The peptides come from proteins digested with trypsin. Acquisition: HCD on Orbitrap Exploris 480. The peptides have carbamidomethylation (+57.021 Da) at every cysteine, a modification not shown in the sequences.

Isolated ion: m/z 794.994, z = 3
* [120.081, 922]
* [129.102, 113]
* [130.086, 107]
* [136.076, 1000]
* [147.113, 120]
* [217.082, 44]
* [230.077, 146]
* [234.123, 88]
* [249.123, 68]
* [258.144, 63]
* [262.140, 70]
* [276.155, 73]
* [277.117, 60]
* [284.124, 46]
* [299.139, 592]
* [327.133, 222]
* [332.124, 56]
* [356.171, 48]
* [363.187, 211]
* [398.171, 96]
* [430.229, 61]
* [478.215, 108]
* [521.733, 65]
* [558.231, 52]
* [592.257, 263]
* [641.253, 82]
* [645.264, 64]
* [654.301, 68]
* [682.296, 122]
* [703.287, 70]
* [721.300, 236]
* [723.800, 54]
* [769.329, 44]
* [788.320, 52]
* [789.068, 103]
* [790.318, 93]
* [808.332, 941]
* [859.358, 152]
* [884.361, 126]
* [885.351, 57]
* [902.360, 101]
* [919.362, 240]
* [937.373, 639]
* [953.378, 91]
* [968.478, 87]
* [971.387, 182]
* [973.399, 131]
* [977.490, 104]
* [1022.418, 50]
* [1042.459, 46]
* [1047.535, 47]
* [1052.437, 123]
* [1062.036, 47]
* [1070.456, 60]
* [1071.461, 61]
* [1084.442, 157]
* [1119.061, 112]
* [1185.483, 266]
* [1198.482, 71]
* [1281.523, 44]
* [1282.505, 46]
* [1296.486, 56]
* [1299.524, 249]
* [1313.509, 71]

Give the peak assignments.
147.113 [y1] | 276.155 [y2] | 363.187 [y3] | 478.215 [y4] | 592.257 [y5] | 721.300 [y6] | 808.332 [y7] | 937.373 [y8] | 1084.442 [y9] | 1198.482 [y10] | 1313.509 [y11] | 327.133 [b2] | 398.171 [b3] | 682.296 [b5] | 769.329 [b6] | 884.361 [b7] | 971.387 [b8] | 1070.456 [b9] | 1185.483 [b10] | 1299.524 [b11] | 723.800 [b12^2] | 788.320 [b13^2] | 953.378 [b16^2] | 129.102 [y1-H2O] | 130.086 [y1-NH3] | 258.144 [y2-H2O] | 703.287 [y6-H2O] | 790.318 [y7-H2O] | 919.362 [y8-H2O] | 1296.486 [y11-NH3] | 1052.437 [b9-H2O] | 1281.523 [b11-H2O] | 1282.505 [b11-NH3] | 299.139 [a2] | 654.301 [a5] | 1042.459 [a9] | 217.082 [internal ES] | 230.077 [internal DN] | 249.123 [internal FE-CO] | 277.117 [internal FE] | 356.171 [internal AFH] | 120.081 [F immonium] | 136.076 [Y immonium] | 1071.461 [b9 M+1]

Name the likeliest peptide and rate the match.
1) YYAFHSDSVDNFESENDSEK, 99%

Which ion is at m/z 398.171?
That peak, m/z 398.171, is b3: the first 3 residues (YYA), charge 1+.

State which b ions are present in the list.
b2, b3, b5, b6, b7, b8, b9, b10, b11, b12, b13 and b16.

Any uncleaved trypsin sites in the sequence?
None present.

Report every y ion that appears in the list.
y1, y2, y3, y4, y5, y6, y7, y8, y9, y10 and y11.